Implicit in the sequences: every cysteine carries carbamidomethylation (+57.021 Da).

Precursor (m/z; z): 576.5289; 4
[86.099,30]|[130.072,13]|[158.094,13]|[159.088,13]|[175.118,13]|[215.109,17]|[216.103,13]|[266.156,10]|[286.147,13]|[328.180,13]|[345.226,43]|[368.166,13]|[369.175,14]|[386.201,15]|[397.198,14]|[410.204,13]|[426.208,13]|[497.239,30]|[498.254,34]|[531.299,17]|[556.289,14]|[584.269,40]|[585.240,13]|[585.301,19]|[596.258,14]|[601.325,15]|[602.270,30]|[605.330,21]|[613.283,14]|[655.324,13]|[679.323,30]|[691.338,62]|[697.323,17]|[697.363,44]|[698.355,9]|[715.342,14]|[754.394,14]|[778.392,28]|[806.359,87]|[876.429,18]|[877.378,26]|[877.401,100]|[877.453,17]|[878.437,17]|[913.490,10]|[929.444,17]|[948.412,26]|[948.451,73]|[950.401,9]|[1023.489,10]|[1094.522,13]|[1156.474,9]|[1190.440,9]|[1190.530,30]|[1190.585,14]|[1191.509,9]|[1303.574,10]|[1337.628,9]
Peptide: ESLNASIVDAINQAADCWGIR
Confidence in the match: secure
Calculated mass: 2302.1012 Da | Bond coverage: 10 of 20 | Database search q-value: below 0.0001 | Precursor neutral mass: 2302.086 Da
Peak assignments: 877.401 y7, 806.359 y6, 948.451 y8, 691.338 y5, 697.363 b7-18, 345.226 y3, 584.269 b6-18, 1190.530 y10, 497.239 b5-18, 679.323 y12-17^2, 86.099 L/I immonium, 602.270 b6, 531.299 y4, 929.444 b9, 386.201 internal SLNA, 585.240 b6-17, 158.094 y1-17, 175.118 y1, 266.156 y4^2

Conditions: Organism(s): Homo sapiens. The sample: strain: 201B7 induced pluripotent stem cell line (passage 32); material: cell lysate tryptic digest. Proteolytic enzyme: trypsin. The mass spectrometer was TripleTOF 5600.